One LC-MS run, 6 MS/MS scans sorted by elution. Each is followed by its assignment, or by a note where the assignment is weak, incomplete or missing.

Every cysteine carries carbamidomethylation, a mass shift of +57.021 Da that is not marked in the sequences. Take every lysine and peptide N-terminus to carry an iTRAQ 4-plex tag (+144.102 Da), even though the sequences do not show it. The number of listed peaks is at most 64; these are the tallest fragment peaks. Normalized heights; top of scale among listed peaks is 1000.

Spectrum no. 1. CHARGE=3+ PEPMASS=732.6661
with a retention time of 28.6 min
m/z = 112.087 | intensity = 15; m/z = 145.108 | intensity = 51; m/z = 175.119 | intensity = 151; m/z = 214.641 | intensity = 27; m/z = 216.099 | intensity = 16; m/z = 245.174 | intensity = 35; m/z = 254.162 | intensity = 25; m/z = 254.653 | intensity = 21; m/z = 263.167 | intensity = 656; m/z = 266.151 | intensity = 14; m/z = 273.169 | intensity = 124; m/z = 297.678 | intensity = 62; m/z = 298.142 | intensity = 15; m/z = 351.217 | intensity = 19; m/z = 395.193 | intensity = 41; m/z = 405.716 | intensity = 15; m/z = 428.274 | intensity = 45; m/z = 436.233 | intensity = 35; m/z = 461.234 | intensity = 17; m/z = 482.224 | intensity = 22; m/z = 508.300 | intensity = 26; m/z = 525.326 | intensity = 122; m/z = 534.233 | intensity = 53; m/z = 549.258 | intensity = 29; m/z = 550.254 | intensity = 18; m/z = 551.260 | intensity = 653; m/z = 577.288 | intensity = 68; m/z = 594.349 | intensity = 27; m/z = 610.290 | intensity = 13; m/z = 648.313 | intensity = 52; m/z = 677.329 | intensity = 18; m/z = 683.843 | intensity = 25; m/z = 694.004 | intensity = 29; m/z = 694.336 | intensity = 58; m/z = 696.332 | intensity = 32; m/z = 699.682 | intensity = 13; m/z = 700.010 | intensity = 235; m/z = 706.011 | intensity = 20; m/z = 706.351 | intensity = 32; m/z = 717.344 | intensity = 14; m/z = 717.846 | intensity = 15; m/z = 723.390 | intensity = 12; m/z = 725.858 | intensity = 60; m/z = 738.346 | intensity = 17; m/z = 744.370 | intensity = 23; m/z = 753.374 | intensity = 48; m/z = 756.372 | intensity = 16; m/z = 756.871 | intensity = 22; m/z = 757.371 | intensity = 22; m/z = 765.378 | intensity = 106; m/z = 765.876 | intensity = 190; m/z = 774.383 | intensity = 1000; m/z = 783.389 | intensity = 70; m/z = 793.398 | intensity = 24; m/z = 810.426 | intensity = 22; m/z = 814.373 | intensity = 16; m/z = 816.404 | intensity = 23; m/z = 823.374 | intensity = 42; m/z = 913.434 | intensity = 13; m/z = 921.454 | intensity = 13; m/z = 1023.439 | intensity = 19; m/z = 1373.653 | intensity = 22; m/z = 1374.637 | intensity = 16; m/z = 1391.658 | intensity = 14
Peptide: QYDPPAESQQSES[Phospho]PPRR, very high
Elemental formula: C86[13C]3H139N27[15N]O35P
Mass error: -0.1 ppm
Intensity explained: 80%
Peak labels:
175.119: y1 +R
428.274: y3 +PR
214.641: y3++
525.326: y4 +P
263.167: y4++
823.374: y14++
273.169: b1 +Q
436.233: b2 +Y
551.260: b3 +D
648.313: b4 +P
816.404: b6 +PA
508.300: y4-NH3
254.653: y4-NH3++
594.349: y5-H3PO4
297.678: y5-H3PO4++
723.390: y6-H3PO4
810.426: y7-H3PO4
405.716: y7-H3PO4++
577.288: y10-H3PO4++
677.329: y12-H3PO4++
725.858: y13-H3PO4++
774.383: y14-H3PO4++
814.373: y14-H2O++
913.434: y16-H3PO4++
534.233: b3-NH3
245.174: a1
700.010: precursor-H3PO4+++
216.099: SQ internal
254.162: PR internal
266.151: PPA internal
298.142: PAE internal
351.217: PPR internal
395.193: PPAE internal
482.224: PPAES internal
112.087: immonium R-NH3
145.108: whole tag

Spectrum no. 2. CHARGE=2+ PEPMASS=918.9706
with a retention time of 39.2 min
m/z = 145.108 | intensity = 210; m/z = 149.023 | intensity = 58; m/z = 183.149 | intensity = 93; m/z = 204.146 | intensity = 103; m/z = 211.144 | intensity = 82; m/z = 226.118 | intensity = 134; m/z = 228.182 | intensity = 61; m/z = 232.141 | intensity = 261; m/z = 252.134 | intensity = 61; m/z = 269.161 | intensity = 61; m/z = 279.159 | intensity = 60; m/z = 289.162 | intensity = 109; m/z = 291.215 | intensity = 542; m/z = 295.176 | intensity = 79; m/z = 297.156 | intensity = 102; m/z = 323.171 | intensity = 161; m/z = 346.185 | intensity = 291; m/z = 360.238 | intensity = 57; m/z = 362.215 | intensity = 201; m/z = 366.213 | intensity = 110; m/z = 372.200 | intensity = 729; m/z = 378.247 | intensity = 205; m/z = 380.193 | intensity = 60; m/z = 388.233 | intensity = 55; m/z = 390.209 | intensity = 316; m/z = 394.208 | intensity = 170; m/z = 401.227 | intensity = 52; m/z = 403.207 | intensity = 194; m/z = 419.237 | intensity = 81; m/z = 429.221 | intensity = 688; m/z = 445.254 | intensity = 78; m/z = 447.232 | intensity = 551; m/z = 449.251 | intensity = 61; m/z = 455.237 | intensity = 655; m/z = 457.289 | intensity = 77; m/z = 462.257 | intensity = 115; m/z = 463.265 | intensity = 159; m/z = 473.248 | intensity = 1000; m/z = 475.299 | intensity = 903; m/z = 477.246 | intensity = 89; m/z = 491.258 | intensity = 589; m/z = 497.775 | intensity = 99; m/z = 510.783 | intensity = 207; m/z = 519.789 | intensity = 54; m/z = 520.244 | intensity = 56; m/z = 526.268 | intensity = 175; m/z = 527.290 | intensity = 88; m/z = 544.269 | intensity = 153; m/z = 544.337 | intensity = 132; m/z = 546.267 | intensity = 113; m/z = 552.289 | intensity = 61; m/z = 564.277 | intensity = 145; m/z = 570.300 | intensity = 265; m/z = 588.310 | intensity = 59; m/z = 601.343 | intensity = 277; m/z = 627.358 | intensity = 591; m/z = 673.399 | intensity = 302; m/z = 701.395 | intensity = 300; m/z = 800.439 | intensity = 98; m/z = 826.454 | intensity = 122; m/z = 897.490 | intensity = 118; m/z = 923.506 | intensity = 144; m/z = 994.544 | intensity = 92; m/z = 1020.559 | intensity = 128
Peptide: SGTTPLPPGAATS[Phospho]PSK, moderate; or SGTTPLPPGAAT[Phospho]SPSK, very low
The fragments leave the site open.
Peak labels under the best match:
291.215: y1 +K
378.247: y2 +S
475.299: y3 +P
232.141: b1 +S
289.162: b2 +G
390.209: b3 +T
491.258: b4 +T
588.310: b5 +P
701.395: b6 +L
360.238: y2-H2O
457.289: y3-H2O
519.789: y10-H3PO4++
372.200: b3-H2O
473.248: b4-H2O
570.300: b5-H2O
204.146: a1
362.215: a3
463.265: a4
673.399: a6
183.149: PL-CO internal
211.144: PL internal
226.118: PGA internal
252.134: PPG internal
297.156: PGAA internal
323.171: PPGA internal
394.208: PPGAA internal
145.108: whole tag

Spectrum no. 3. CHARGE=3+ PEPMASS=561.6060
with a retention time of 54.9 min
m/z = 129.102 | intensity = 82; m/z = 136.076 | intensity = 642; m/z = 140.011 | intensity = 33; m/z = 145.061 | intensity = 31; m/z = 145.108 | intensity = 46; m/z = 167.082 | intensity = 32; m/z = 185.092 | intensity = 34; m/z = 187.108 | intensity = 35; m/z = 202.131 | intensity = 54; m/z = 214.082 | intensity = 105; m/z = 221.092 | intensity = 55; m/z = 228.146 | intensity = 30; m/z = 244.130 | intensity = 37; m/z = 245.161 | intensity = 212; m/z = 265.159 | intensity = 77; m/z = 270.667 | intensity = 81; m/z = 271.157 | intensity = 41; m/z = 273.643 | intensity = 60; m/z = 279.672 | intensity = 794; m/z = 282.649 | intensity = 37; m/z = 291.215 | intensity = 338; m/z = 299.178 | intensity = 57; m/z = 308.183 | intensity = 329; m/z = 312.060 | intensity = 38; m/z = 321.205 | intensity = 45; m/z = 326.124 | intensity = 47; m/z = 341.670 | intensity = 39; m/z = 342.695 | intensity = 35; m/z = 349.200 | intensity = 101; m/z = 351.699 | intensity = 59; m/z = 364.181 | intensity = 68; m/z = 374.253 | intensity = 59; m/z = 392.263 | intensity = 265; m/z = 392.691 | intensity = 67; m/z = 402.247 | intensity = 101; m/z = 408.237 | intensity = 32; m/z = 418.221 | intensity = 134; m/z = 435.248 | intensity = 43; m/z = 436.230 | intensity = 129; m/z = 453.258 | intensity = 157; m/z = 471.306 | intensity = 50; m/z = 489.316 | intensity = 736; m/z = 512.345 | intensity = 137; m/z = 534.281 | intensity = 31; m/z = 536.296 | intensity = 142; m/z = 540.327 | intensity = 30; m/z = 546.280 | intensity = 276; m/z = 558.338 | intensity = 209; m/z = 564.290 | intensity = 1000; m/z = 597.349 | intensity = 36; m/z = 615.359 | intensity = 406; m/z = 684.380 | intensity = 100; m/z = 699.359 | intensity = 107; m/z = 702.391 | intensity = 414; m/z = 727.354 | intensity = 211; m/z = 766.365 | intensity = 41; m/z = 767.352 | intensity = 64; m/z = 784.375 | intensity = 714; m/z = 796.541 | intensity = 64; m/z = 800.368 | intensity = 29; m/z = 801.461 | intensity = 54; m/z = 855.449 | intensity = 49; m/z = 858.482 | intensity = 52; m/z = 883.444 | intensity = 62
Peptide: GFSQYGVSGS[Phospho]PTK, very high
Elemental formula: C66[13C]6H112N17[15N]2O25P
Mass error: +0.3 ppm
Intensity explained: 83%
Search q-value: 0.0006
Peak labels:
291.215: y1 +K
392.263: y2 +T
489.316: y3 +P
245.161: y3++
800.368: y6 +SGS[Phospho]
202.131: b1 +G
349.200: b2 +F
436.230: b3 +S
564.290: b4 +Q
727.354: b5 +Y
784.375: b6 +G
883.444: b7 +V
374.253: y2-H2O
471.306: y3-H2O
558.338: y4-H3PO4
279.672: y4-H3PO4++
615.359: y5-H3PO4
308.183: y5-H3PO4++
702.391: y6-H3PO4
351.699: y6-H3PO4++
801.461: y7-H3PO4
858.482: y8-H3PO4
418.221: b3-H2O
546.280: b4-H2O
766.365: b6-H2O
767.352: b6-NH3
321.205: a2
408.237: a3
536.296: a4
699.359: a5
855.449: a7
145.061: SG internal
187.108: VS internal
221.092: YG internal
244.130: GVS internal
312.060: SGS[Phospho] internal
136.076: immonium Y
145.108: whole tag

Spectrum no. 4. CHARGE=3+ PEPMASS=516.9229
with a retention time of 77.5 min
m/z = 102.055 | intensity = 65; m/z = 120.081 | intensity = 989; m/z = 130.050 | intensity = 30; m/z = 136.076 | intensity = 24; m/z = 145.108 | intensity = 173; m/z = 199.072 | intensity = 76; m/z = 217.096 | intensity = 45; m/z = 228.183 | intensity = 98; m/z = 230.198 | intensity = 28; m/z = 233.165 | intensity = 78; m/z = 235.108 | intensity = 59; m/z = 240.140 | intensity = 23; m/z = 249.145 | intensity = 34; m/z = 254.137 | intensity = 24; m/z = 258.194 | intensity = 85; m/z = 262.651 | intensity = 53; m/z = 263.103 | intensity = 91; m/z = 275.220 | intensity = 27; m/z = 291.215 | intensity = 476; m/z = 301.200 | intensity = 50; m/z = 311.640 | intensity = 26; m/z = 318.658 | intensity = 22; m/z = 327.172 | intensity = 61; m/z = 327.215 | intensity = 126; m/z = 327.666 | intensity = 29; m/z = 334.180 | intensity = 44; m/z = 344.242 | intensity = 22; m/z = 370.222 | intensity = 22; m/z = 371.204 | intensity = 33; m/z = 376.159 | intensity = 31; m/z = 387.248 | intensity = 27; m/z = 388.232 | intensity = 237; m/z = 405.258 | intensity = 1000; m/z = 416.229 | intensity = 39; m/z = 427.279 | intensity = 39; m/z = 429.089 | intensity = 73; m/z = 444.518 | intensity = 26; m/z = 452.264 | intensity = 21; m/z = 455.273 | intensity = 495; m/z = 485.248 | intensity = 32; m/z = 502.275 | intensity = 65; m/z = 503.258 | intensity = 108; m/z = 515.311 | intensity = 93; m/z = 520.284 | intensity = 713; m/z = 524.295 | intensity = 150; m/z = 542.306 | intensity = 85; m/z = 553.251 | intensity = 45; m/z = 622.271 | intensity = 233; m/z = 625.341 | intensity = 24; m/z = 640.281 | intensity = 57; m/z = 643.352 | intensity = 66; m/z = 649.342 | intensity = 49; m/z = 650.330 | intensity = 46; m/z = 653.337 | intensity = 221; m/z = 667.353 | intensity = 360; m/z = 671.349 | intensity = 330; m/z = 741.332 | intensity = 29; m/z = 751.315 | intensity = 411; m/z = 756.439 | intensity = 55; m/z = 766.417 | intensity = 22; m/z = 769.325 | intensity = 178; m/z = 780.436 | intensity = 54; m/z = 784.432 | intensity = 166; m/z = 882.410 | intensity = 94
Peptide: IS[Phospho]QSELFDNK, very high
Elemental formula: C59[13C]6H106N15[15N]2O24P
Mass error: -0.5 ppm
Intensity explained: 81%
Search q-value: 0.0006
Peak labels:
291.215: y1 +K
405.258: y2 +N
520.284: y3 +D
667.353: y4 +F
334.180: y4++
780.436: y5 +L
258.194: b1 +I
553.251: b3 +S[Phospho]Q
640.281: b4 +S
769.325: b5 +E
882.410: b6 +L
387.248: y2-H2O
388.232: y2-NH3
502.275: y3-H2O
503.258: y3-NH3
649.342: y4-H2O
650.330: y4-NH3
327.215: b2-H3PO4
455.273: b3-H3PO4
542.306: b4-H3PO4
622.271: b4-H2O
671.349: b5-H3PO4
751.315: b5-H2O
784.432: b6-H3PO4
230.198: a1
741.332: a5
235.108: FD-CO internal
263.103: FD internal
102.055: immonium E
120.081: immonium F
145.108: whole tag

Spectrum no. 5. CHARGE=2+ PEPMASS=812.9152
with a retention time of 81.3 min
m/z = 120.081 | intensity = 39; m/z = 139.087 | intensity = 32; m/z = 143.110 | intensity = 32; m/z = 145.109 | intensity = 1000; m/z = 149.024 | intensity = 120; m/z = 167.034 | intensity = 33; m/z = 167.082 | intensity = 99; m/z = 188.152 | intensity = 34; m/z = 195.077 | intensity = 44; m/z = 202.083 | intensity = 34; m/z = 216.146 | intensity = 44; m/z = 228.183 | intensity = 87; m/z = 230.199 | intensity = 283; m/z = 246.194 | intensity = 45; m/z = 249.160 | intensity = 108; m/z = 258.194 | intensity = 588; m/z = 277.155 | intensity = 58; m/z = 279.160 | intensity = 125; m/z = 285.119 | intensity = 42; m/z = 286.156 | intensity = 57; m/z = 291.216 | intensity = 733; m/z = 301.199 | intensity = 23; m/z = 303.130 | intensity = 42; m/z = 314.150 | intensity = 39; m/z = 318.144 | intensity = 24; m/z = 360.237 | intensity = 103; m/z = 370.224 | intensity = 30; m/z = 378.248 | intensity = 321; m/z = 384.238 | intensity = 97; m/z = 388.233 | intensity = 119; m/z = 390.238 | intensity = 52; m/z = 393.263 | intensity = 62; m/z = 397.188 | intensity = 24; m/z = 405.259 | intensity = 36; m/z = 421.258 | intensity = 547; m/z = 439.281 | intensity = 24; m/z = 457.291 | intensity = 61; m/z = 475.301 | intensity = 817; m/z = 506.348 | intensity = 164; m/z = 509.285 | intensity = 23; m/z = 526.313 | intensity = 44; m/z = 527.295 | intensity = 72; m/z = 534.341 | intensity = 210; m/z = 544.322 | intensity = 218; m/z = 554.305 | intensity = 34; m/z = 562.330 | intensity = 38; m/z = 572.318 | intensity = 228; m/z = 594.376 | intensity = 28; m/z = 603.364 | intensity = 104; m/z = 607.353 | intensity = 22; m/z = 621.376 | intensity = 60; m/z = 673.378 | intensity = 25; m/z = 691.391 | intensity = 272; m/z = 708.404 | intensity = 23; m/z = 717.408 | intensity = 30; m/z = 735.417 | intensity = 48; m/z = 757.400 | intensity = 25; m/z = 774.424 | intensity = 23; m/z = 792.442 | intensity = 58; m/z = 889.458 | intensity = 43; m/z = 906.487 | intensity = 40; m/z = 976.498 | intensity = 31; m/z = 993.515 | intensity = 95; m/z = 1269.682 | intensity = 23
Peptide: IYISNTFS[Phospho]PSK, high; or IYISNT[Phospho]FSPSK, very low
The fragments leave the site open.
Elemental formula: C66[13C]6H114N15[15N]2O23P
Mass error: +0.3 ppm
Intensity explained: 76%
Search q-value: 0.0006
Peak labels under the best match:
291.216: y1 +K
378.248: y2 +S
475.301: y3 +P
258.194: b1 +I
421.258: b2 +Y
534.341: b3 +I
621.376: b4 +S
735.417: b5 +N
360.237: y2-H2O
457.291: y3-H2O
544.322: y4-H3PO4
691.391: y5-H3PO4
792.442: y6-H3PO4
906.487: y7-H3PO4
993.515: y8-H3PO4
603.364: b4-H2O
717.408: b5-H2O
230.199: a1
393.263: a2
506.348: a3
202.083: SN internal
249.160: YI-CO internal
277.155: YI internal
285.119: SNT-H2O internal
303.130: SNT internal
120.081: immonium F
145.109: whole tag

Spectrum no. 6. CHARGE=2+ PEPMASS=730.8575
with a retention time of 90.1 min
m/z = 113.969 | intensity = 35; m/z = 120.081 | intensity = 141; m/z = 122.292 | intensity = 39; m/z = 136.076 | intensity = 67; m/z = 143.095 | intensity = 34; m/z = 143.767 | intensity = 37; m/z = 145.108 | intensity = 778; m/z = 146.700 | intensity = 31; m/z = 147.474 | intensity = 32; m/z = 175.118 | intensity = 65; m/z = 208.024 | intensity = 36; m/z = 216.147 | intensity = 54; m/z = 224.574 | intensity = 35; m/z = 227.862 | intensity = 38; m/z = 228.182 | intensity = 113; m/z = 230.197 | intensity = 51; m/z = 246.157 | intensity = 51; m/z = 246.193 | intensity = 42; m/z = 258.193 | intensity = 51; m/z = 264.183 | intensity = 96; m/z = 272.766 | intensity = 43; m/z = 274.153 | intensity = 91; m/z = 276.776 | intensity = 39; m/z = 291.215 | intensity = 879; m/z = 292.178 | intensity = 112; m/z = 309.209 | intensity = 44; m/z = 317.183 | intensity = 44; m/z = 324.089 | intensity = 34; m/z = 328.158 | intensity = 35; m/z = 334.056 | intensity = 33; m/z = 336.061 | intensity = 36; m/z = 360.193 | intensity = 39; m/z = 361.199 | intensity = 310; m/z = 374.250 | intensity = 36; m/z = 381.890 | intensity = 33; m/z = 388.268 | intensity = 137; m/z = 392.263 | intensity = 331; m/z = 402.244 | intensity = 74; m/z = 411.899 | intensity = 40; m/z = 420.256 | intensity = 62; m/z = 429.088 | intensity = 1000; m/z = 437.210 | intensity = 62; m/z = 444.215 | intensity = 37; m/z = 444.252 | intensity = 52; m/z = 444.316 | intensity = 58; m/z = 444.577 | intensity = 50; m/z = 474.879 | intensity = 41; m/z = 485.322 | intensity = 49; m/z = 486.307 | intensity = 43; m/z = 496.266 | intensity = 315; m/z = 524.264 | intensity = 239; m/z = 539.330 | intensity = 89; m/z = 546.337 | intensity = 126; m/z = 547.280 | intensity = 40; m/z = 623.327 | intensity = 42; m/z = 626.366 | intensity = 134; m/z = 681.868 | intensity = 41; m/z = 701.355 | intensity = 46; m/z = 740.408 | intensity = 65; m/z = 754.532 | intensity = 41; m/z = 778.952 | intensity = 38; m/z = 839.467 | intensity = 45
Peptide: FS[Phospho]YVNSFTK, very high
Elemental formula: C60[13C]6H98N13[15N]2O20P
Mass error: +0.8 ppm
Intensity explained: 49%
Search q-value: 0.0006
Peak labels:
291.215: y1 +K
392.263: y2 +T
539.330: y3 +F
626.366: y4 +S
740.408: y5 +N
839.467: y6 +V
292.178: b1 +F
374.250: y2-H2O
361.199: b2-H3PO4
524.264: b3-H3PO4
623.327: b4-H3PO4
264.183: a1
681.868: precursor-H3PO4++
120.081: immonium F
136.076: immonium Y
145.108: whole tag

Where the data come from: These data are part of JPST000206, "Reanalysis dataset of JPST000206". Species: Homo sapiens. Quantitative phosphoproteomics comparing a metastatic clone of the colorectal cancer cell line HCT116 with its non-metastatic parent clone. Recorded for this sample: strain: HCT116; material: cells; extract: IMAC phosphopeptide enrichment; itraq mix: metastatic clone (116, 117) and non-metastatic parent clone (114, 115). The proteins were cleaved with trypsin. Source instrument: LTQ Orbitrap Velos.